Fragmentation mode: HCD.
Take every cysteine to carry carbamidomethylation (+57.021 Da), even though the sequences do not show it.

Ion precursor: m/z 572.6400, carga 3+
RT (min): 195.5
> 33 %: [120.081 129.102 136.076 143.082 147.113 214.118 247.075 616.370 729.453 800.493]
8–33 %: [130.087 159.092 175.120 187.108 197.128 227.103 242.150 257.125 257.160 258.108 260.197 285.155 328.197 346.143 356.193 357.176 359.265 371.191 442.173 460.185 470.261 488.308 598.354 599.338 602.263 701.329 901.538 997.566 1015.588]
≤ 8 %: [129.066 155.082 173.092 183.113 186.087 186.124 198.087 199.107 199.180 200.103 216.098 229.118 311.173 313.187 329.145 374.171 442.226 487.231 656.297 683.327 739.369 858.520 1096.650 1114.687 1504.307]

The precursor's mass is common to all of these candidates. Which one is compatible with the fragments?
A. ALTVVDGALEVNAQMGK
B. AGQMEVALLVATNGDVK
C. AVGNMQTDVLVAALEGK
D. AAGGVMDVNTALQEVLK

Answer: D (AAGGVMDVNTALQEVLK).

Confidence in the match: 0.99
Annotated peaks: 147.113 is y1; 260.197 is y2; 359.265 is y3; 488.308 is y4; 616.370 is y5; 729.453 is y6; 800.493 is y7; 901.538 is y8; 1015.588 is y9; 143.082 is b2; 200.103 is b3; 257.125 is b4; 356.193 is b5; 487.231 is b6; 602.263 is b7; 701.329 is b8; 129.102 is y1-H2O; 130.087 is y1-NH3; 598.354 is y5-H2O; 599.338 is y5-NH3; 997.566 is y9-H2O; 328.197 is a5; 129.066 is internal AG; 155.082 is internal TA-H2O; 173.092 is internal TA; 186.087 is internal AGG; 186.124 is internal VN-CO; 198.087 is internal NT-H2O; 214.118 is internal VN; 216.098 is internal NT; 229.118 is internal EV; 242.150 is internal LQ; 247.075 is internal MD; 258.108 is internal QE; 285.155 is internal AGGV; 313.187 is internal ALQ; 329.145 is internal DVN; 346.143 is internal VMD; 357.176 is internal QEV; 371.191 is internal LQE; 460.185 is internal MDVN; 470.261 is internal LQEV